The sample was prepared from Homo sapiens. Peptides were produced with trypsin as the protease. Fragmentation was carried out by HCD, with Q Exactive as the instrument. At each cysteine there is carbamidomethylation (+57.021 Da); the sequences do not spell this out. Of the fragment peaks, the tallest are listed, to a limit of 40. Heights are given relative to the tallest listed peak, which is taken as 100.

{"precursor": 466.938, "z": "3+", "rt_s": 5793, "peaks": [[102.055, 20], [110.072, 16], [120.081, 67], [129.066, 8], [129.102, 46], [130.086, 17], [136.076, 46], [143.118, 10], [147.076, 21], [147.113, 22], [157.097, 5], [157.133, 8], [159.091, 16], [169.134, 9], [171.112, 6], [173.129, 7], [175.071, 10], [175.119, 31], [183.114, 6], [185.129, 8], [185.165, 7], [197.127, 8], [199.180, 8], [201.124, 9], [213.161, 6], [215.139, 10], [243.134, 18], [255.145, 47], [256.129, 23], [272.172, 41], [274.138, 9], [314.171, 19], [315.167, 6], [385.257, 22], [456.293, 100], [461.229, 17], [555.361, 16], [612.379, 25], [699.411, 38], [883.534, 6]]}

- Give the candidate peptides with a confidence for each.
  SSVLEALSGVALPR
Match probability: 0.99
Not ruled out: none close

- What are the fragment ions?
  456.29 = y(4), 255.15 = y(2)-NH3, 129.10 = internal GV-CO, 272.17 = y(2), 699.41 = y(7), 175.12 = y(1), 612.38 = y(6), 256.13 = b(3)-H2O, 385.26 = y(3), 147.08 = a(2), 102.06 = immonium E, 314.17 = internal LEA, 243.13 = internal LE, 555.36 = y(5), 215.14 = internal LE-CO, 175.07 = b(2), 143.12 = internal VA-CO, 274.14 = b(3), 201.12 = internal LS, 157.13 = internal AL-CO, 185.13 = internal AL, 173.13 = internal LS-CO, 185.17 = internal VL-CO, 171.11 = internal VA, 213.16 = internal VL, 183.11 = internal LS-H2O, 883.53 = y(9), 315.17 = internal SGVA, 157.10 = internal GV

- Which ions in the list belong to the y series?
  y1, y2, y3, y4, y5, y6, y7 and y9.

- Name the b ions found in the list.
  b2 and b3.

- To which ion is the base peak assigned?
  mz=456.293; ion=y(4); description=the last 4 residues (ALPR), charge 1+